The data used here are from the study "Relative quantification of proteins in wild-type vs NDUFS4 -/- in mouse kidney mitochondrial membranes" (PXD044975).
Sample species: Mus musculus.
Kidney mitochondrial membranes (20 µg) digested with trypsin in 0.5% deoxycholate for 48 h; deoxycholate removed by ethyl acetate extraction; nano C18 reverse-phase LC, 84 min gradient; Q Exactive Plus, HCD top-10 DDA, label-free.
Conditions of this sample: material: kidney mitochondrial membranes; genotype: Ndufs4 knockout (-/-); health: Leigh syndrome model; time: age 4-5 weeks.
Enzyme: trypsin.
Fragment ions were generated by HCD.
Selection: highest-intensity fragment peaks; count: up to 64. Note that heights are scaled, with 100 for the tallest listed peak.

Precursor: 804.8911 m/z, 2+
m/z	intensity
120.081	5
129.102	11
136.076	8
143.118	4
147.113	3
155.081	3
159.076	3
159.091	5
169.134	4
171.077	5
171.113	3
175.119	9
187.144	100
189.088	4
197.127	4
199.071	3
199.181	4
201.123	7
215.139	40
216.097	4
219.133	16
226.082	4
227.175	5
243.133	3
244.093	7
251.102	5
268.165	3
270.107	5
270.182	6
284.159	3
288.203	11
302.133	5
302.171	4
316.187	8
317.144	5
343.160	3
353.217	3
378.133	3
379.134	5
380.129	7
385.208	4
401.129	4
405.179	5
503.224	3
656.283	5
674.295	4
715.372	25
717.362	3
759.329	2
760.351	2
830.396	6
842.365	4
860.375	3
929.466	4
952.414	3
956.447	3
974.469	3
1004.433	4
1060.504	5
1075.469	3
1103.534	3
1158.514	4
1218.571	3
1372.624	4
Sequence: TITSQWKEEDATLS
Chance of being right: 80%
Annotated peaks: {"159.091": "Imm-W", "171.077": "int(TS-H2O)", "187.144": "a2", "189.088": "int(TS)", "197.127": "b2-H2O", "201.123": "y2-H2O", "215.139": "b2", "216.097": "int(SQ)", "219.133": "y2", "302.171": "y3-H2O", "316.187": "b3", "317.144": "int(TSQ)", "385.208": "b4-H2O", "503.224": "int(TSQW)", "717.362": "b6", "1060.504": "y9-H2O", "1103.534": "b9", "1218.571": "b10", "1372.624": "b12-H2O"}